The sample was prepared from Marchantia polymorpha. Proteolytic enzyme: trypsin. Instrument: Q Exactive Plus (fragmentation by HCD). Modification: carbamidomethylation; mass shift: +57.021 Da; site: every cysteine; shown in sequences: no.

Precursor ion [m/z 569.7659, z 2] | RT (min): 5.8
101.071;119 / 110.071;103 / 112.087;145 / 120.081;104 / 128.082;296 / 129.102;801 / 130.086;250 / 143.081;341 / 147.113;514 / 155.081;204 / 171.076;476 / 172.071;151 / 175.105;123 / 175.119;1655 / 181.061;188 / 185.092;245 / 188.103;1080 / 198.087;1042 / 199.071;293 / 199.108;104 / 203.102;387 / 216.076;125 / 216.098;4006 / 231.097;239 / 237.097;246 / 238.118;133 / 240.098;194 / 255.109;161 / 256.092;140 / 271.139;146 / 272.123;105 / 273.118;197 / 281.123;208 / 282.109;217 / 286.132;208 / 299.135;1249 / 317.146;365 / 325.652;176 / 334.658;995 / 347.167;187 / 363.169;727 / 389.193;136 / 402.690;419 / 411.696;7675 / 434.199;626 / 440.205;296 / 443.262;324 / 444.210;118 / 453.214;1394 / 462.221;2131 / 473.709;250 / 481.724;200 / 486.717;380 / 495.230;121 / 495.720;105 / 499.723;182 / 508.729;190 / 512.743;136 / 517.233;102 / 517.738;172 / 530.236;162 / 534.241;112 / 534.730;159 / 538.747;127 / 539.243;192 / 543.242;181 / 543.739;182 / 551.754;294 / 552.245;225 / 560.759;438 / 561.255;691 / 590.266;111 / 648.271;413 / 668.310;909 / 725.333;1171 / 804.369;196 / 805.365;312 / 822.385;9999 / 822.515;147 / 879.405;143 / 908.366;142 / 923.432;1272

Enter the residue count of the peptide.
Number of residues: 11.

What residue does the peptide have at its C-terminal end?
Arginine, symbol R.

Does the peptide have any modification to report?
Modifications to report: none.

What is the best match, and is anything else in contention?
NTTPGPHSGDR
Certainty: 0.99

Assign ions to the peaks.
y(1) (175.119); y(3) (347.167); y(4) (434.199); y(5)²⁺ (286.132); y(6) (668.310); y(6)²⁺ (334.658); y(7) (725.333); y(7)²⁺ (363.169); y(8) (822.385); y(8)²⁺ (411.696); y(9) (923.432); y(9)²⁺ (462.221); y(10)²⁺ (512.743); b(2) (216.098); b(3) (317.146); y(2)-NH3 (273.118); y(6)-H2O²⁺ (325.652); y(8)-H2O (804.369); y(8)-NH3 (805.365); y(8)-H2O²⁺ (402.690); b(2)-H2O (198.087); b(2)-NH3 (199.071); b(3)-H2O (299.135); b(10)-H2O²⁺ (473.709); a(2) (188.103); precursor-H2O²⁺ (560.759); precursor-NH3²⁺ (561.255); int(PG) (155.081); int(TT-H2O) (185.092); int(TP) (199.108); int(TT) (203.102); int(PGPH) (389.193); imm H (110.071); imm R-NH3 (112.087)

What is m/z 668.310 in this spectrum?
The peak at m/z 668.310 belongs to y(6), i.e. the last 6 residues (PHSGDR), charge 1+.